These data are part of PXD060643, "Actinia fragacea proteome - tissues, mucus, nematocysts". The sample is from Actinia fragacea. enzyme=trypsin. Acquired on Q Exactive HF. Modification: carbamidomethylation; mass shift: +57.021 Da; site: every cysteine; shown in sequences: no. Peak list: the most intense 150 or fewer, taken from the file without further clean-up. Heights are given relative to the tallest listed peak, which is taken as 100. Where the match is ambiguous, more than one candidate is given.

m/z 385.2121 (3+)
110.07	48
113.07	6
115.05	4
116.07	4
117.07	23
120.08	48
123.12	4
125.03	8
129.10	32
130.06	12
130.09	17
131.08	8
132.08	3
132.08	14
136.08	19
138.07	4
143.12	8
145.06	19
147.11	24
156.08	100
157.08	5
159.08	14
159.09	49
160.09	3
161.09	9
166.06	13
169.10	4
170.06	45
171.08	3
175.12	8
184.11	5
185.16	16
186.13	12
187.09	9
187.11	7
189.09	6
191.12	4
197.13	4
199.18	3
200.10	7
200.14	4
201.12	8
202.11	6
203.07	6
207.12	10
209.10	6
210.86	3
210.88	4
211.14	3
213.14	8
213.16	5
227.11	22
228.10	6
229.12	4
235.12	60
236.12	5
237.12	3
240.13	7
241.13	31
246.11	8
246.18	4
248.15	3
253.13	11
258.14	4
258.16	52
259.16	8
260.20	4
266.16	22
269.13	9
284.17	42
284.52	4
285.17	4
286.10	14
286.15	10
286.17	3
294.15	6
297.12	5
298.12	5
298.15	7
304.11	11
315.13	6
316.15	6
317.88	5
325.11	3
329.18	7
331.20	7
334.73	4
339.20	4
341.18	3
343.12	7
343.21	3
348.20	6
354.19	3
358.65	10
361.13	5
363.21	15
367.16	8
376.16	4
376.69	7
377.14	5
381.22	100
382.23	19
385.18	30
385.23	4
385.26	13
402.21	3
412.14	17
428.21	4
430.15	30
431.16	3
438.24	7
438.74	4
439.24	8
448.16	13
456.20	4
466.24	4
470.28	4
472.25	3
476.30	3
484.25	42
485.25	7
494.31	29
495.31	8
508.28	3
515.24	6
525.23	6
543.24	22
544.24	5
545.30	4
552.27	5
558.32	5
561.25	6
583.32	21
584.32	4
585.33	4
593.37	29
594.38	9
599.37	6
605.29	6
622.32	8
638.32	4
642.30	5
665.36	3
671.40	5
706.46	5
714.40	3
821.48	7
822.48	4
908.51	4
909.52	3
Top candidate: SGTSDIVLPHK
Reliability: 0.99
Modifications: none | Elemental formula: C50H84N14O17 | Monoisotopic mass: 1152.6139 Da | Precursor error: +0.5 ppm | Explained intensity: 35% | Backbone bonds with an ion: 9 of 10 | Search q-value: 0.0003 | Measured neutral mass: 1152.614 Da
Fragment matches: 110.07 [immonium H]; 117.07 [a2]; 129.10 [y1-H2O]; 130.09 [y1-NH3]; 145.06 [b2]; 147.11 [y1]; 191.12 [y3++]; 228.10 [b3-H2O]; 246.11 [b3]; 266.16 [y2-H2O]; 284.17 [y2]; 285.17 [y2 M+1]; 286.10 [TSD-H2O internal]; 304.11 [TSD internal]; 315.13 [b4-H2O]; 316.15 [SDI internal]; 348.20 [LPH internal]; 361.13 [GTSD internal]; 363.21 [y3-H2O]; 381.22 [y3]; 382.23 [y3 M+1]; 430.15 [b5-H2O]; 431.16 [b5-H2O M+1]; 448.16 [b5]; 476.30 [y4-H2O]; 494.31 [y4]; 495.31 [y4 M+1]; 543.24 [b6-H2O]; 544.24 [b6-H2O M+1]; 561.25 [b6]; 593.37 [y5]; 594.38 [y5 M+1]; 642.30 [b7-H2O]; 706.46 [y6]; 821.48 [y7]; 822.48 [y7 M+1]; 908.51 [y8]